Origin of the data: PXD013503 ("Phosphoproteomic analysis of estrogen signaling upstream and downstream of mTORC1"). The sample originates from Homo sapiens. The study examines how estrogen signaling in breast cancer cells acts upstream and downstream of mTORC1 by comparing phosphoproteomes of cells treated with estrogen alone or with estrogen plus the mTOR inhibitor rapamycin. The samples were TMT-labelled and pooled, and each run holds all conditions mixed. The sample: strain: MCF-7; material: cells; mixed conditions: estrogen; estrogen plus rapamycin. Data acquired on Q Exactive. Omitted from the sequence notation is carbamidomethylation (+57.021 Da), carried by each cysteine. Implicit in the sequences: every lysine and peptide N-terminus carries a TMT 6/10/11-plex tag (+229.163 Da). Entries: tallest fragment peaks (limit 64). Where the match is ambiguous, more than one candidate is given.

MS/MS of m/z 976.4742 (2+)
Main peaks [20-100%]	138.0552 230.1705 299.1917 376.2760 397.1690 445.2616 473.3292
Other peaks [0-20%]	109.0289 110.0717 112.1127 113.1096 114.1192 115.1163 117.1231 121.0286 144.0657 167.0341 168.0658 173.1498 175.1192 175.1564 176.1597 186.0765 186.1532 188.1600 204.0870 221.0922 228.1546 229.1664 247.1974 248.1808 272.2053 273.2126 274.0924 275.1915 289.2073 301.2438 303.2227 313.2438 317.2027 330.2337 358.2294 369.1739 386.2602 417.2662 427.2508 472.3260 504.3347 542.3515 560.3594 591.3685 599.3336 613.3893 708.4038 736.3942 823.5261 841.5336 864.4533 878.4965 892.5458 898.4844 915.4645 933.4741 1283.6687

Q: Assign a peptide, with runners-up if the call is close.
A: QSPGHQS[+79.9663]PLAS[+79.9663]PK - confident, 99%

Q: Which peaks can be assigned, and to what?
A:
- 110.0717: Imm-H
- 230.1705: whole tag
- 330.2337: a1
- 358.2294: b1
- 376.2760: y1
- 417.2662: a2
- 427.2508: b2-H2O
- 445.2616: b2
- 473.3292: y2
- 542.3515: y3-H3PO4
- 599.3336: b4
- 613.3893: y4-H3PO4
- 708.4038: a5
- 736.3942: b5
- 823.5261: y6-H3PO4
- 864.4533: b6
- 933.4741: b7-H3PO4